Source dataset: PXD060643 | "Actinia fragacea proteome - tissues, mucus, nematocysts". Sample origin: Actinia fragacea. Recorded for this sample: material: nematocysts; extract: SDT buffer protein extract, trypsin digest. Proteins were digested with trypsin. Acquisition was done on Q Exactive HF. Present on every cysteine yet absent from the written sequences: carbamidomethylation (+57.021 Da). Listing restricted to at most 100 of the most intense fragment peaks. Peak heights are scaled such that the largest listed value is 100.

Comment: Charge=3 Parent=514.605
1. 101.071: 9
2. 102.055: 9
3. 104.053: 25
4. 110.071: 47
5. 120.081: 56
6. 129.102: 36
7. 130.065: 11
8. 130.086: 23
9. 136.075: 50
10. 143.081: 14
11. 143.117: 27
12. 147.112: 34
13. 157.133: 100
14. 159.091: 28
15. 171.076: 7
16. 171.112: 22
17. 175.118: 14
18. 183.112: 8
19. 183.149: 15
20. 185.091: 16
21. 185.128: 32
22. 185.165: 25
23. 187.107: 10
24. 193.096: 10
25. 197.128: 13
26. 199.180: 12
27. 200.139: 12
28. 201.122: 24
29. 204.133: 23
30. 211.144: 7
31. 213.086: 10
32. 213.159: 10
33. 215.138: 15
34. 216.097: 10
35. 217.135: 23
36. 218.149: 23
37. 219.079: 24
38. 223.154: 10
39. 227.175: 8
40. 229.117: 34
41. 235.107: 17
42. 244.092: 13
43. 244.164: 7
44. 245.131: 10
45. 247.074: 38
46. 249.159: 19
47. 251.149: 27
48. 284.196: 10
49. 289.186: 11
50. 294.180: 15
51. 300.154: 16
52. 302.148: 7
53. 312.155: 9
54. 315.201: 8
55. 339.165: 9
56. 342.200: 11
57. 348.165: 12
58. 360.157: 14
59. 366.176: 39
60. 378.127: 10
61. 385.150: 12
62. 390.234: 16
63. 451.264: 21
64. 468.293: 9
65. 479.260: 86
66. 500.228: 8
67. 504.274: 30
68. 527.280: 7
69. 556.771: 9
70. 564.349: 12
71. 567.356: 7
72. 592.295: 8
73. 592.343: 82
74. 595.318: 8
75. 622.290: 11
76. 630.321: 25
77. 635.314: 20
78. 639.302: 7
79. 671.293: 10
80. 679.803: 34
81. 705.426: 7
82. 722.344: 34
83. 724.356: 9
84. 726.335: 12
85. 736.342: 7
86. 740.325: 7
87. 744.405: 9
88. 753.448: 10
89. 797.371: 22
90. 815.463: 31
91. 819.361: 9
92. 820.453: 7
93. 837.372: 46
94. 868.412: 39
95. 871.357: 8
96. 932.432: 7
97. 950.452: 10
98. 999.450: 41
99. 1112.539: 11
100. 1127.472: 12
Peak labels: {"y_1 +K": 147.112, "y_2 +A": 218.149, "y_3 +A": 289.186, "y_7": 722.344, "y_8 +D": 837.372, "y_9 +L": 950.452, "b_2 +HL": 251.149, "b_3 +D": 366.176, "b_4 +I": 479.260, "b_5 +L": 592.343, "b_6 +L": 705.426, "b_7 +D": 820.453, "y_1-H2O": 129.102, "y_1-NH3": 130.086, "y_2-H2O": 200.139, "y_2-NH3": 201.122, "y_6-H2O++": 302.148, "y_8-H2O": 819.361, "b_3-H2O": 348.165, "a_2": 223.154, "a_4": 451.264, "a_5": 564.349, "LDI internal": 342.200, "immonium M": 104.053, "immonium H": 110.071}
Top hit: HLDILLDTMNSAAK
Match probability: 99%
Modified residues: none
Chemical formula: C66H112N18O22S
Share of listed intensity explained: 34%
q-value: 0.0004
Measured neutral mass: 1540.793 Da
Order not fixed by the main ion series: H1-L2, T8-S11